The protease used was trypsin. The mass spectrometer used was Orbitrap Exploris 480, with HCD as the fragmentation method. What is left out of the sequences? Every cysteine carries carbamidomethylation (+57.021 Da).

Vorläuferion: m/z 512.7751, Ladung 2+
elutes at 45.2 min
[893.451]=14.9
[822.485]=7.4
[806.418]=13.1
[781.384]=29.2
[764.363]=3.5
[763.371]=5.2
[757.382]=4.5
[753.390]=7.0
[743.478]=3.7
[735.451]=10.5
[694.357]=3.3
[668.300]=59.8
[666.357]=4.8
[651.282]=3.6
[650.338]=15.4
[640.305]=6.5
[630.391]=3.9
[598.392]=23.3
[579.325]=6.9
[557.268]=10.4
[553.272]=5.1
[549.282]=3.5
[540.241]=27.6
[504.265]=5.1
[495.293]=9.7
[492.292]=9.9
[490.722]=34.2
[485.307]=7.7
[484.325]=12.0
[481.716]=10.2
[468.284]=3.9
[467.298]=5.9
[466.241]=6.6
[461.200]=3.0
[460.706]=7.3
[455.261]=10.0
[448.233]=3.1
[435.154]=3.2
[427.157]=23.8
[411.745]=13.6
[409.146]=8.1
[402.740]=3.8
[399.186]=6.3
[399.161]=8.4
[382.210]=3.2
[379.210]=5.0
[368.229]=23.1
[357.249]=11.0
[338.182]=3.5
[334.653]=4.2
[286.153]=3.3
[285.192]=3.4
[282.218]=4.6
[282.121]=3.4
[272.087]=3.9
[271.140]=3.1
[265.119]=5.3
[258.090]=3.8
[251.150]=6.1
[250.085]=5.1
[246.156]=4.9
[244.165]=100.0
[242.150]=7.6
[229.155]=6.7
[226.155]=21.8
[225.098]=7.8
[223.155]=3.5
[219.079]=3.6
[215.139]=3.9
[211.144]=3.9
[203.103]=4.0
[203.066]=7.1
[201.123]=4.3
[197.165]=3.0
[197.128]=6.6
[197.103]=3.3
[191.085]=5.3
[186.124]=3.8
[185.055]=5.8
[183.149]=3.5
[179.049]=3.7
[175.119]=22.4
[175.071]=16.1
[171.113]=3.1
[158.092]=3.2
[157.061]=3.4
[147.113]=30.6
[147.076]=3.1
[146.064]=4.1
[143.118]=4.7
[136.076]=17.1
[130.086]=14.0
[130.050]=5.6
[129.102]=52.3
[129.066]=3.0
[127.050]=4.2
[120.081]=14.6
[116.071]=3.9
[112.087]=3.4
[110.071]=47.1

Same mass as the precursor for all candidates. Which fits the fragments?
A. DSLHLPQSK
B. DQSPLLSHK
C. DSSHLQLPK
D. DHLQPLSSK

Candidate C: DSSHLQLPK. How many b and y ions does each candidate match? 5 for A, 2 for B, 16 for C and 2 for D.

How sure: confident, 99%
Labelled peaks:
| m/z | ion |
|---|---|
| 110.071 | imm(H) |
| 129.102 | y1-H2O+ |
| 130.086 | y1-NH3+ |
| 147.113 | y1+ |
| 175.071 | a2+ |
| 183.149 | LP-CO internal |
| 185.055 | b2-H2O+ |
| 197.103 | SH-CO internal |
| 203.066 | b2+ |
| 211.144 | LP internal |
| 223.155 | HL-CO internal |
| 225.098 | SH internal |
| 226.155 | y2-H2O+ |
| 242.150 | LQ internal |
| 244.165 | y2+ |
| 251.150 | HL internal |
| 272.087 | b3-H2O+ |
| 334.653 | b6++ |
| 338.182 | SHL internal |
| 357.249 | y3+ |
| 368.229 | y6++ |
| 379.210 | HLQ internal |
| 399.161 | a4+ |
| 402.740 | y7-H2O++ |
| 409.146 | b4-H2O+ |
| 411.745 | y7++ |
| 427.157 | b4+ |
| 455.261 | y8++ |
| 466.241 | SHLQ internal |
| 467.298 | y4-H2O+ |
| 468.284 | y4-NH3+ |
| 485.307 | y4+ |
| 492.292 | HLQL internal |
| 504.265 | parent-NH3++ |
| 540.241 | b5+ |
| 598.392 | y5+ |
| 640.305 | a6+ |
| 668.300 | b6+ |
| 735.451 | y6+ |
| 753.390 | a7+ |
| 763.371 | b7-H2O+ |
| 764.363 | b7-NH3+ |
| 781.384 | b7+ |
| 822.485 | y7+ |